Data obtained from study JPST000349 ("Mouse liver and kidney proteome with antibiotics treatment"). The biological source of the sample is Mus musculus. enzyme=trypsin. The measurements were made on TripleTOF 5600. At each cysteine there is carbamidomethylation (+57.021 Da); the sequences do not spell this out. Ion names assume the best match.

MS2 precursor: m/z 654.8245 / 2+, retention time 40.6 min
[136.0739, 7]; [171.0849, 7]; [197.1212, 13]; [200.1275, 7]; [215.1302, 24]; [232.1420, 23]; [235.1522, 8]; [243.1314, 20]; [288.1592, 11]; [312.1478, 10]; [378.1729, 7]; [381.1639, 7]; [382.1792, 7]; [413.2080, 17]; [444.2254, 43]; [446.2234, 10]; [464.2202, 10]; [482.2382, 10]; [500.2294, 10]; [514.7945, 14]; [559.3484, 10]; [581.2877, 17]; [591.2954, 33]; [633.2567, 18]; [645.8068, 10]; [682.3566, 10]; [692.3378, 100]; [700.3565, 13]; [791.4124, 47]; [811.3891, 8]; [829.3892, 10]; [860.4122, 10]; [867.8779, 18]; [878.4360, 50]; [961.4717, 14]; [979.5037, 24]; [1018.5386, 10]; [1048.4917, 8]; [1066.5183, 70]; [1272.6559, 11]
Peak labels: 232.14 is y2 | 444.23 is y4 | 591.30 is y5 | 692.34 is y6 | 791.41 is y7 | 878.44 is y8 | 979.50 is y9 | 1066.52 is y10 | 243.13 is b2 | 860.41 is y8-18 | 961.47 is y9-18 | 1048.49 is y10-18 | 581.29 is y11-18^2+ | 413.21 is b4-18 | 500.23 is b5-18 | 700.36 is b7-18 | 288.16 is int. TSV
Hits:
1) ELSTSVTFPDGR 0.99
Molecular formula: C56H89N15O21 | Calculated mass: 1307.6357 Da | Mass error: -1.0 ppm | Matched intensity: 68% | Neutral mass: 1307.634 Da